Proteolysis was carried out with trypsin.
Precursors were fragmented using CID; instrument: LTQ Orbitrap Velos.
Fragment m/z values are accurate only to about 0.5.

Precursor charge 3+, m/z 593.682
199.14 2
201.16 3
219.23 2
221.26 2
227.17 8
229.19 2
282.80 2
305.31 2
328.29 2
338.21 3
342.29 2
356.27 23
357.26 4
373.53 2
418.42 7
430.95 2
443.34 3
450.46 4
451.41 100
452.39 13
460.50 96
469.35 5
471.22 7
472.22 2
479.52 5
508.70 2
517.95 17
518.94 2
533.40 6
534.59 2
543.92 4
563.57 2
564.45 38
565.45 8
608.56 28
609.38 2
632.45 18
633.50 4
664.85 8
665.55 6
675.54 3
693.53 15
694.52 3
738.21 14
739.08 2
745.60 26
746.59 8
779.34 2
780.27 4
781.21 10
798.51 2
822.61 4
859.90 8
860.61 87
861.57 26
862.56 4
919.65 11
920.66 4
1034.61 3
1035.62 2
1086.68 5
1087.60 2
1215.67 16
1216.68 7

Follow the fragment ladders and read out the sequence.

With m/z 593.682 and charge 3+, the precursor has a neutral mass of 1778.024 Da.

Take water plus a proton (19.018) as the start and read the y series from the C-terminus:
y1 451.41: +432.39 = K(+304.21)
y2 564.45: +113.04 = L/I
y3 693.53: +129.08 = E
y4 822.61: +129.08 = E
y5 919.65: +97.04 = P
y6 1034.61: +114.96 = D
Spacing between the final y ion and MH+: 744.42 = an open gap

The b-ion series, read from the N-terminus, with a start of 1.007 (one proton):
b1 418.42: +417.41 = L/I with the terminal +304.21
b2 533.40: +114.98 = D
b3 632.45: +99.05 = V
b4 745.60: +113.15 = L/I
b5 860.61: +115.01 = D
b7 1086.68: +226.07 = possibly E + P, or L/I + L/I
b8 1215.67: +128.99 = E
The last b ion falls 545.35 short of MH+ minus water, which corresponds to possibly K(+304.21) + L/I

Match: (itraq8)-IDVLDPEELK(itraq8), calculated mass 1778.029 Da. The ladders do not distinguish L from I.

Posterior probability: 99%
Annotation: [(451.41, "y1"), (460.50, "y5^2"), (860.61, "b5"), (564.45, "y2"), (608.56, "b8^2"), (861.57, "b5 13C"), (745.60, "b4"), (632.45, "b3"), (517.95, "y6^2"), (1215.67, "b8"), (693.53, "y3"), (452.39, "y1 13C"), (919.65, "y5"), (746.59, "b4 13C"), (1216.68, "b8 13C"), (418.42, "b1"), (533.40, "b2"), (1086.68, "b7"), (479.52, "b6^2"), (633.50, "b3 13C"), (543.92, "b7^2"), (920.66, "y5 13C"), (822.61, "y4"), (694.52, "y3 13C"), (1034.61, "y6"), (675.54, "y3-H2O"), (282.80, "y2^2"), (1087.60, "b7 13C"), (430.95, "b5^2"), (534.59, "b2 13C"), (1035.62, "y6 13C")]